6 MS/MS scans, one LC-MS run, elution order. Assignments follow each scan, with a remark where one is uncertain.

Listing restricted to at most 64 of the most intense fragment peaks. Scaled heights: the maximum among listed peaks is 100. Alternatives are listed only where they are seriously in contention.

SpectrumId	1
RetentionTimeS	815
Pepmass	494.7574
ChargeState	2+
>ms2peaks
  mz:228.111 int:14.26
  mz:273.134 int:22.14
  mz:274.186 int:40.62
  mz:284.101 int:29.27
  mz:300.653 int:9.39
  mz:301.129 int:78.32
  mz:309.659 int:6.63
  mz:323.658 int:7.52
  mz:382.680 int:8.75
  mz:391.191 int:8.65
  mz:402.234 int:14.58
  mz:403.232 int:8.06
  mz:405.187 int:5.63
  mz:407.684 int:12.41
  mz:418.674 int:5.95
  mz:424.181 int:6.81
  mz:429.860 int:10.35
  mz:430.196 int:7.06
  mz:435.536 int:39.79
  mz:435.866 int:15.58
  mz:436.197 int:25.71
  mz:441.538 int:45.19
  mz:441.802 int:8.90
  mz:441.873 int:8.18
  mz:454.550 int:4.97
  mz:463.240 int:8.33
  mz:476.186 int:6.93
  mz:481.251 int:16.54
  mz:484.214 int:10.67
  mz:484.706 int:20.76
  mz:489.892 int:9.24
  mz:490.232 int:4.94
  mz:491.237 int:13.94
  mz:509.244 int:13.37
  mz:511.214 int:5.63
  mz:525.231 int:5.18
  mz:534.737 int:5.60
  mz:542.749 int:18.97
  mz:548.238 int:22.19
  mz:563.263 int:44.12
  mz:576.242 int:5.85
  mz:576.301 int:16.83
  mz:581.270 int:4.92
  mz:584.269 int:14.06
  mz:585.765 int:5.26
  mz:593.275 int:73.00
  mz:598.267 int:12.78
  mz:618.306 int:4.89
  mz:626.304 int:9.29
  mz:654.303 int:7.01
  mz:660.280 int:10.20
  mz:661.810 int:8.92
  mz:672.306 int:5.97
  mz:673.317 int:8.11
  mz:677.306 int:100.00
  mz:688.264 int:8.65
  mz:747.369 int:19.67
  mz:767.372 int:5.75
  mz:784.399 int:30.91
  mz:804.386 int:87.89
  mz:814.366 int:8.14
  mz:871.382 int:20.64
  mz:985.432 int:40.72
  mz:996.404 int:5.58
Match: ALGGNSSPSAK 85%
Calculated mass: 987.4985 Da
Mass error: +1.7 ppm
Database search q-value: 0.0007
Fragment matches: 402.234: y4 | 576.301: y6 | 673.317: y7-NH3 | 747.369: y8 | 804.386: y9

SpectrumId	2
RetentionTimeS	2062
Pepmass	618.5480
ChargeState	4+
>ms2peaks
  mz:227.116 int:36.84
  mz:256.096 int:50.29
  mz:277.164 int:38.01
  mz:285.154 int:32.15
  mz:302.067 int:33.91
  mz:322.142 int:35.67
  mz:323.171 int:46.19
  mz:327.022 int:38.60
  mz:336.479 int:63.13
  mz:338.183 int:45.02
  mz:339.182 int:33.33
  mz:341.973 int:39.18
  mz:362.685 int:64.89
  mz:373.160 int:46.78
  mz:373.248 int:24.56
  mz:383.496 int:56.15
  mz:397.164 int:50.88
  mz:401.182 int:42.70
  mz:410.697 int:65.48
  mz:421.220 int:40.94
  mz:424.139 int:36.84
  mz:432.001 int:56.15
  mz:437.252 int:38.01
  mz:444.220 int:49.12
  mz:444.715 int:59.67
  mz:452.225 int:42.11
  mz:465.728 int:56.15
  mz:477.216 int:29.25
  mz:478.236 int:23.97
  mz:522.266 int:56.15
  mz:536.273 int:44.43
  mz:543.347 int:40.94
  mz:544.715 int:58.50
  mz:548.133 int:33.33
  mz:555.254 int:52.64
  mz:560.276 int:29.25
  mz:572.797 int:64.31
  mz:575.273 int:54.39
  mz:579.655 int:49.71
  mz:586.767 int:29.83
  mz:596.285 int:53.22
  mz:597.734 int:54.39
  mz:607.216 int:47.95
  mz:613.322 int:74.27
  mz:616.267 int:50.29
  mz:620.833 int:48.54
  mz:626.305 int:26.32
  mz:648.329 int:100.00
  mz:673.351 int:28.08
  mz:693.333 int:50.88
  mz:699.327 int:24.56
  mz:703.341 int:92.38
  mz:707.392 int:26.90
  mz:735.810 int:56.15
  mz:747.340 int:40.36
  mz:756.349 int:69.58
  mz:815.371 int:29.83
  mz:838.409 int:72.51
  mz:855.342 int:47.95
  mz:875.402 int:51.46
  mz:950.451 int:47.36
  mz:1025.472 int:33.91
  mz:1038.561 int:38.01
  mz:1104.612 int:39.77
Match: (+57.02)-VLHEAEGHIVTC(+57.02)ETNTGEVYR 15%; else VLHEAEGH(+57.02)IVTC(+57.02)ETNTGEVYR 10%; else VLH(+57.02)EAEGHIVTC(+57.02)ETNTGEVYR 5%
These differ only in where the modification sits.
Fragment matches (top candidate): 338.183: y2 | 362.685: y6 2+ | 410.697: y7-H2O 2+ | 437.252: y3 | 465.728: b8 2+ | 522.266: b9 2+ | 536.273: b4 | 560.276: y14 3+ | 613.322: b11-H2O 2+ | 693.333: b12-H2O 2+ | 838.409: y7

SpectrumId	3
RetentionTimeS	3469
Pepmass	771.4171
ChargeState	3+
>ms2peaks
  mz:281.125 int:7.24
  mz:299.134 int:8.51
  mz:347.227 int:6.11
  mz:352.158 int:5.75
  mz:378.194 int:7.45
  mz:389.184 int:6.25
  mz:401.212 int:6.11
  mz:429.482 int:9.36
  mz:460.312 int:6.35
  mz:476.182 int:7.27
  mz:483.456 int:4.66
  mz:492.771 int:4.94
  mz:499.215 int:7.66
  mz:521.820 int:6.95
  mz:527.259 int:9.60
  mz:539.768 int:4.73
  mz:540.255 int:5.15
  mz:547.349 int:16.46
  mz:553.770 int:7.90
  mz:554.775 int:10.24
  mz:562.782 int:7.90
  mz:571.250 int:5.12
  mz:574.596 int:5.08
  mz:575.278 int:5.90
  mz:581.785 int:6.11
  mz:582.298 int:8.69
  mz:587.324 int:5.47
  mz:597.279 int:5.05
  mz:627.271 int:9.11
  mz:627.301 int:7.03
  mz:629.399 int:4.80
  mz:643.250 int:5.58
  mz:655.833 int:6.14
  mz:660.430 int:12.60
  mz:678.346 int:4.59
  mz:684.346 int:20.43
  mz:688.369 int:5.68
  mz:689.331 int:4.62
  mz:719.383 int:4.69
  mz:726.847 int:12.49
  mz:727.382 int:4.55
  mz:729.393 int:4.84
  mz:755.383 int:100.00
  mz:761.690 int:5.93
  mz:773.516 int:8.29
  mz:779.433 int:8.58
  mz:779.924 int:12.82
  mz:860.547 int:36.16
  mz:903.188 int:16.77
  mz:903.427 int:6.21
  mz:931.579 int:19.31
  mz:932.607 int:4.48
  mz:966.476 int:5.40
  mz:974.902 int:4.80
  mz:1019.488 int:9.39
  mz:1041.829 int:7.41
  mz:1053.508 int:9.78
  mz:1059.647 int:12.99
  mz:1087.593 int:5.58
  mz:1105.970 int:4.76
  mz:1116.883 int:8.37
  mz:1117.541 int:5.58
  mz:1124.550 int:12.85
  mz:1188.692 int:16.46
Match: (+57.02)-RNQDLAPNSAEQASILSLVTK 50%; else RNQD(+57.02)LAPNSAEQASILSLVTK 10%
These differ only in where the modification sits.
Fragment matches (top candidate): 281.125: internal PNS-H2O | 299.134: internal PNS | 347.227: y3 | 378.194: b6 2+ | 460.312: y4 | 499.215: internal PNSAE | 521.820: y10-NH3 2+ | 527.259: b9 2+ | 547.349: y5 | 553.770: b10-H2O 2+ | 562.782: b10 2+ | 571.250: b4 | 627.271: internal PNSAEQ | 627.301: b11 2+ | 660.430: y6 | 684.346: b5 | 726.847: b13 2+ | 727.382: a6 | 755.383: b6 | 773.516: y7 | 779.433: y15 2+ | 860.547: y8 | 931.579: y9 | 966.476: b8 | 1053.508: b9 | 1059.647: y10 | 1124.550: b10 | 1188.692: y11

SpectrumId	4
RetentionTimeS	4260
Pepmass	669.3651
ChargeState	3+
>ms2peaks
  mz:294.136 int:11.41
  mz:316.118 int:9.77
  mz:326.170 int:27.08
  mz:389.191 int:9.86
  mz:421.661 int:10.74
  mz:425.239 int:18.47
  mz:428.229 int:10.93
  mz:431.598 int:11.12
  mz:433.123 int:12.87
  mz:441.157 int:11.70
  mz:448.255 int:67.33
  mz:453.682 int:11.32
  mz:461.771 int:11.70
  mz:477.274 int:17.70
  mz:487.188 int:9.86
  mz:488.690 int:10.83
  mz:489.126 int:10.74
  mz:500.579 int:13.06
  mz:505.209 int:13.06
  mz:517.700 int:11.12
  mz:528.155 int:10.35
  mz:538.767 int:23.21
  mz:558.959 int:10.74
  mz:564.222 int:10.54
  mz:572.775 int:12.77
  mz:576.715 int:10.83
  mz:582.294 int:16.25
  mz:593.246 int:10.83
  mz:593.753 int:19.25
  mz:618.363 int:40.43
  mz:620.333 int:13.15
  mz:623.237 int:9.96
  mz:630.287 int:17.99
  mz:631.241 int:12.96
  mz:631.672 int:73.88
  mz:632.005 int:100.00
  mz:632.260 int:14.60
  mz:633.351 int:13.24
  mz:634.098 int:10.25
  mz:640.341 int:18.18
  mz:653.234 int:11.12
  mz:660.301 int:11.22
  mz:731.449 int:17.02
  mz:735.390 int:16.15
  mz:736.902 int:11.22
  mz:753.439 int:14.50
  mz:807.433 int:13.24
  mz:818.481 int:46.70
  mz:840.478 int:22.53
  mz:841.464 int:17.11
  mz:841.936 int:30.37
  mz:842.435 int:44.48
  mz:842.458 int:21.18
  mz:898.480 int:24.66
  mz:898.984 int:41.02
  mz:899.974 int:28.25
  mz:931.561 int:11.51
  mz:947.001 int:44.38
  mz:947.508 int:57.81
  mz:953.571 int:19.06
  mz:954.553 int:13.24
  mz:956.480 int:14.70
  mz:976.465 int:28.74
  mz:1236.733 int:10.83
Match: LPIDVTEGEVISLGLPFGK plus a sodium ion in place of a proton (+21.982 Da), site not determined 90%
Fragment matches: 326.170: internal PID | 425.239: internal PIDV | 448.255: y4 | 618.363: y6 | 631.672: y18 3+ | 632.005: y18 3+ 13C | 731.449: y7 | 818.481: y8 | 841.936: y16 2+ | 842.435: y16 2+ 13C | 898.480: y17 2+ | 898.984: y17 2+ 13C | 931.561: y9 | 947.001: y18 2+ | 947.508: y18 2+ 13C | 976.465: b9

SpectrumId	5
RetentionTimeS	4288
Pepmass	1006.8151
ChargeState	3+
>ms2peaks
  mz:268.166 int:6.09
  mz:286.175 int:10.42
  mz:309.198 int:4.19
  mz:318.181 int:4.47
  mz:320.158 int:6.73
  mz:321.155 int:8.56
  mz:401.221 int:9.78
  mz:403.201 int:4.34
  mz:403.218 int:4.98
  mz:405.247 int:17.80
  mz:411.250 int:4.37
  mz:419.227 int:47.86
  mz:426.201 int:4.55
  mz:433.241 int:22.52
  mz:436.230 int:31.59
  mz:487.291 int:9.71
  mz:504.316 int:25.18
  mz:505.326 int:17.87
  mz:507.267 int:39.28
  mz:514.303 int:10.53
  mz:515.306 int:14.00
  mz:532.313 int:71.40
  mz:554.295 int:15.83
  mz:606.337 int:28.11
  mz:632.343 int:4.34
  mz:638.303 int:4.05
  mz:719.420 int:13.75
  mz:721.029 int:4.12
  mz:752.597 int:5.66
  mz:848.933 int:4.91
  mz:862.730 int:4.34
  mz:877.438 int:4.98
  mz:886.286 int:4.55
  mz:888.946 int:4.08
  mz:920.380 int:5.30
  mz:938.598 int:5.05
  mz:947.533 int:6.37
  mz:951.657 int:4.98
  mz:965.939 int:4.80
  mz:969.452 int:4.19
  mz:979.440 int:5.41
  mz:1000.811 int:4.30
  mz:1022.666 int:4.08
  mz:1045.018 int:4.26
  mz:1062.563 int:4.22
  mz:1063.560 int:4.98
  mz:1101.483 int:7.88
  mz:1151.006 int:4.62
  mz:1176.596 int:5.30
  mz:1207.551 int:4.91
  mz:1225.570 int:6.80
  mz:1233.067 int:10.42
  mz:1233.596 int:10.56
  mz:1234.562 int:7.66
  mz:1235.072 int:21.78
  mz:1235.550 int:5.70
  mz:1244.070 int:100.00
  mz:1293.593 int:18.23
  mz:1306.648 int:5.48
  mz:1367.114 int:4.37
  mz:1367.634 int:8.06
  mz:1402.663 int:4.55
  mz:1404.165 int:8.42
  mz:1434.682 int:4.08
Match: ITAFVPNDGC(+57.02)LNFIEENDEVLVAGFGR plus a sodium ion in place of a proton (+21.982 Da), site not determined 40%
Fragment matches: 268.166: b3-H2O | 286.175: b3 | 318.181: internal AFV | 320.158: internal TAF | 405.247: a4 | 419.227: internal TAFV | 433.241: b4 | 436.230: y4 | 504.316: a5 | 507.267: y5 | 514.303: b5-H2O | 532.313: b5 | 606.337: y6 | 719.420: y7 | 947.533: y9 | 1000.811: p-H2O 3+ | 1062.563: y10 | 1063.560: y10 13C | 1176.596: y11 | 1235.072: y22-H2O 2+ | 1235.550: y22-NH3 2+ | 1244.070: y22 2+ | 1293.593: y23 2+ | 1367.114: y24 2+ | 1402.663: y25 2+ | 1434.682: y13

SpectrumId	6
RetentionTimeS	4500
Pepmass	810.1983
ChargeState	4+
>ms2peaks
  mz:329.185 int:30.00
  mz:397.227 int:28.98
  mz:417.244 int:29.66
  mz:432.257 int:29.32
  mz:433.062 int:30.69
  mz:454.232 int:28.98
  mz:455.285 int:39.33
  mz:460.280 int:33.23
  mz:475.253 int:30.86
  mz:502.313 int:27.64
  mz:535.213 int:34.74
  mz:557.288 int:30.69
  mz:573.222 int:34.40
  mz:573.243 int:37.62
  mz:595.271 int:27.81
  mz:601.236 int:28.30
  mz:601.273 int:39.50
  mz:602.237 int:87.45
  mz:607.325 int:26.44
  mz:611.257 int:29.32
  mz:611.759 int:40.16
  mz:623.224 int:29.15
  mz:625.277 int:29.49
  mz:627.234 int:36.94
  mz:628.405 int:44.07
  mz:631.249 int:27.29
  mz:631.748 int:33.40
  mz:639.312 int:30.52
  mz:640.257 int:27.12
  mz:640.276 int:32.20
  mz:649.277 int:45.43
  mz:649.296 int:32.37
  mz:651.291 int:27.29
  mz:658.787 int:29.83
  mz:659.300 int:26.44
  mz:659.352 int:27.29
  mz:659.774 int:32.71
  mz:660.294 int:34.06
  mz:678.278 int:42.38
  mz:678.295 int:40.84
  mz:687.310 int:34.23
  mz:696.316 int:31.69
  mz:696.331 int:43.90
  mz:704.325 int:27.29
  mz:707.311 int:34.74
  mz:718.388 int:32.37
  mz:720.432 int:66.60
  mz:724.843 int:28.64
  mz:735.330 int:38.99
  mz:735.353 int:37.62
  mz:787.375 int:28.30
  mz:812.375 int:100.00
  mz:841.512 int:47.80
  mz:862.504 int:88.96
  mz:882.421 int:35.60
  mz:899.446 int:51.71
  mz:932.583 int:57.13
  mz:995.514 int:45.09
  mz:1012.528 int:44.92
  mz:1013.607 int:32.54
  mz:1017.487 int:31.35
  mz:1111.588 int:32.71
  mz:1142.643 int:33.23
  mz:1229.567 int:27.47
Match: no peptide assigned

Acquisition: Organism: Homo sapiens. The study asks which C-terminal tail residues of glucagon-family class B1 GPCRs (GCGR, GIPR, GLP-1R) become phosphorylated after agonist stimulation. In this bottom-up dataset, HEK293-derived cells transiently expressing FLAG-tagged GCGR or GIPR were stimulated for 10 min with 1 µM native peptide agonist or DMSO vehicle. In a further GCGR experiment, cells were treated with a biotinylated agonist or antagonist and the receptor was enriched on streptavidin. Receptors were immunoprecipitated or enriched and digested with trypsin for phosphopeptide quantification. Recorded for this sample: strain: FreeStyle 293-F; material: cells; treatment: biotinylated GCGR antagonist; dose: 1 µM; time: 10 min. Peptides were generated by digestion with trypsin.